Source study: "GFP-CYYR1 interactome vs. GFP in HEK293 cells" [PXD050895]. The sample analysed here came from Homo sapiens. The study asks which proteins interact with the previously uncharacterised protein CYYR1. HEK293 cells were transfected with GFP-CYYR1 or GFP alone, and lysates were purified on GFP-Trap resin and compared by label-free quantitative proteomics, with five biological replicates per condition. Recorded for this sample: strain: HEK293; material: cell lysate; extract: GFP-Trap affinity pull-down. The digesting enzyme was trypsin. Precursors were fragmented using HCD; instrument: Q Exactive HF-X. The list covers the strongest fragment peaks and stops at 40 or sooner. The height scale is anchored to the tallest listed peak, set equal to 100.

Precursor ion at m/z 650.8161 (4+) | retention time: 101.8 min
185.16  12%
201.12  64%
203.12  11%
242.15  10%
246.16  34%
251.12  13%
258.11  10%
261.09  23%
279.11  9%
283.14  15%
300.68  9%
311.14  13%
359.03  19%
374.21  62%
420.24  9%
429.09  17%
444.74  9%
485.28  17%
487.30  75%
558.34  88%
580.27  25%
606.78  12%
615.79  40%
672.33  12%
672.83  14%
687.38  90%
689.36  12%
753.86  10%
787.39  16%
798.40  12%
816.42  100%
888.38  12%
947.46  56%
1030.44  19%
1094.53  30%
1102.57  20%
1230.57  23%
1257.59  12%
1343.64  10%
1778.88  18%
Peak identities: y2+ 246.16 | y3+ 374.21 | y4+ 487.30 | y5+ 558.34 | y6+ 687.38 | y7+ 816.42 | y8+ 947.46 | y9+ 1094.53 | y10+ 1257.59 | b2+ 201.12 | b7+ 787.39 | b10++ 580.27 | b11+ 1230.57 | b11++ 615.79 | b12++ 672.33 | b13++ 753.86 | y7-H2O+ 798.40 | b11-H2O++ 606.78 | internal LQ 242.15 | internal FM-CO 251.12 | internal DAA 258.11 | internal ME 261.09 | internal FM 279.11 | internal YF-CO 283.14 | internal YF 311.14 | b12++ 13C 672.83
Best candidate: SISDKQQWDAAIYFMEEALQAR (prob. 99%)
Modified residues: none | Monoisotopic mass: 2599.2377 Da | Precursor mass error: -0.9 ppm | Matched intensity: 82% | Bond coverage: 13 of 21 | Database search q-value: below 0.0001 | From protein: Dynamin-like GTPase OPA1, mitochondrial (OPA1, O60313) | Residues: 734-755 | Observed mass: 2599.235 Da